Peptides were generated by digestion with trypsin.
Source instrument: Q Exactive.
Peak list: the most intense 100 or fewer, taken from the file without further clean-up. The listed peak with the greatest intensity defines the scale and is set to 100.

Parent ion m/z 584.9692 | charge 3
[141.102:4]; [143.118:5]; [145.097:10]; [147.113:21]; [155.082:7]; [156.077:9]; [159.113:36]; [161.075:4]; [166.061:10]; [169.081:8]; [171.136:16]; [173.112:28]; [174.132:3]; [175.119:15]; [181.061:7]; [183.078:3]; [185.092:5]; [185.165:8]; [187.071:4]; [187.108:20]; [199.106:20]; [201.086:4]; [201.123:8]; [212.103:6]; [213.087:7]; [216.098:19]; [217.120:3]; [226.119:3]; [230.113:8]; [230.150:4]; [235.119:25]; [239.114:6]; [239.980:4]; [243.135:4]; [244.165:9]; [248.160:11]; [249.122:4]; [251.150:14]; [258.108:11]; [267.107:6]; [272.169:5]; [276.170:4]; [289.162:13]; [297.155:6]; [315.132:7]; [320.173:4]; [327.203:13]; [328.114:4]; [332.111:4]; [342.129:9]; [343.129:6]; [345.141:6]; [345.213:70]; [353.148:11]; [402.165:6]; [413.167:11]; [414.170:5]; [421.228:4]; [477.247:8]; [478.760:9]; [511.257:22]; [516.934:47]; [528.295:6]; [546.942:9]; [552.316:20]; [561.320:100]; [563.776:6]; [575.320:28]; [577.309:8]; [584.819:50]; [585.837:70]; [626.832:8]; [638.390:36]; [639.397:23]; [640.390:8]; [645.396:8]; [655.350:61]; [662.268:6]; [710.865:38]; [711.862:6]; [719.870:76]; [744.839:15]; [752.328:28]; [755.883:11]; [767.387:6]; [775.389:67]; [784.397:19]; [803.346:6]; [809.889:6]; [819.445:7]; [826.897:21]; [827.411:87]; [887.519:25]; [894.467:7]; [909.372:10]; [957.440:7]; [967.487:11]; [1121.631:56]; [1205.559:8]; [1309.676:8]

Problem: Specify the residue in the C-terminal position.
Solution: K, lysine.

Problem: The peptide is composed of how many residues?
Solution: Peptide length = 16 residues.

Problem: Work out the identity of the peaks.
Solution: 147.113 = y1 +K, 248.160 = y2 +T, 345.213 = y3 +P, 173.112 = y3^2, 645.396 = y6 +TAK, 887.519 = y8 +LE, 1121.631 = y10 +PH, 561.320 = y10^2, 626.832 = y11^2 +M, 1309.676 = y12 +G, 655.350 = y12^2, 719.870 = y13^2 +E, 827.411 = y15^2 +SQ, 187.108 = b2 +VS, 230.150 = y2-18, 327.203 = y3-18, 552.316 = y10-18^2, 710.865 = y13-18^2, 775.389 = y14-17^2, 297.155 = b3-18, 159.113 = a2, 187.071 = internal EG, 199.106 = internal PT, 216.098 = internal SQ, 230.113 = internal QE-28, 235.119 = internal PH, 243.135 = internal LE, 251.150 = internal HL, 258.108 = internal QE, 315.132 = internal QEG, 345.141 = internal SQE, 402.165 = internal SQEG, 477.247 = internal PHLE

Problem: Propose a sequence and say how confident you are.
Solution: VSQEGMPHLETAKPTK
Probability correct: 0.99

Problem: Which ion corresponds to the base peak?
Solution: m/z 561.320 represents y10^2, namely the last 10 residues (PHLETAKPTK), charge 2+.

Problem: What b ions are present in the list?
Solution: b2.

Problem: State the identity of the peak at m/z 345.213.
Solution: Assignment for m/z 345.213: y3, i.e. the last 3 residues (PTK), charge 1+.

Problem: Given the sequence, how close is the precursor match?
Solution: Using the theoretical m/z of 584.9698, one obtains an error of -1.1 ppm.